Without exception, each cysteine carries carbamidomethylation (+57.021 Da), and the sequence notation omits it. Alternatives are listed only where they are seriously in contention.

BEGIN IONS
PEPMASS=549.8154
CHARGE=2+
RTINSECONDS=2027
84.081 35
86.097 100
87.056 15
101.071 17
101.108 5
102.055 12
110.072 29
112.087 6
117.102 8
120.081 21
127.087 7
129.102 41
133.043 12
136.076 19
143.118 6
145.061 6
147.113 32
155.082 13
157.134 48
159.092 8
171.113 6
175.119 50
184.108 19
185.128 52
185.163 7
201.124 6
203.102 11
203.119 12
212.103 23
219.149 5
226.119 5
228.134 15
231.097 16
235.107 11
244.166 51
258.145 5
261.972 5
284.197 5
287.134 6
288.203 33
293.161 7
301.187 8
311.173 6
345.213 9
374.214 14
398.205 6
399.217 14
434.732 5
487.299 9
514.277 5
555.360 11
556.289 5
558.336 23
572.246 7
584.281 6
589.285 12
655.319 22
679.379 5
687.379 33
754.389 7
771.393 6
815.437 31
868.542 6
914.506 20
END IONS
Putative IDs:
  ALVQEALAQR | very strong, 99%
Mods: none
Elemental formula: C47H83N15O15
Theoretical neutral mass: 1097.6193 Da
Mass error: -2.8 ppm
Intensity explained: 41%
Backbone bonds with an ion: 7 of 9
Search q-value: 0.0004
Neutral mass: 1097.616 Da
Labelled peaks:
y1+	175.119
y3+	374.214
y4+	487.299
y5+	558.336
y6+	687.379
y7+	815.437
y8+	914.506
b2+	185.128
b3+	284.197
y7-H2O++	399.217
a2+	157.134
imm(L/I)	86.097
imm(Q)	101.071
imm(E)	102.055
imm(R-NH3)	112.087

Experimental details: The biological material was derived from Canis lupus familiaris. The study asks how in vitro aging (serial passaging) of canine adipose-derived mesenchymal stem cells changes their gene expression and secretome. Conditioned serum-free medium was collected from cells of six donors at passages 3 and 6 and analysed by LC-MS/MS proteomics. Recorded for this sample: strain: adipose-derived mesenchymal stem cells; material: secretome (conditioned culture medium); health: healthy donor; medium: serum-free DMEM low glucose, 48 h; extract: TCA/deoxycholate protein precipitation, trypsin digest. Proteins were cut into peptides with trypsin. Recorded on Q Exactive Plus.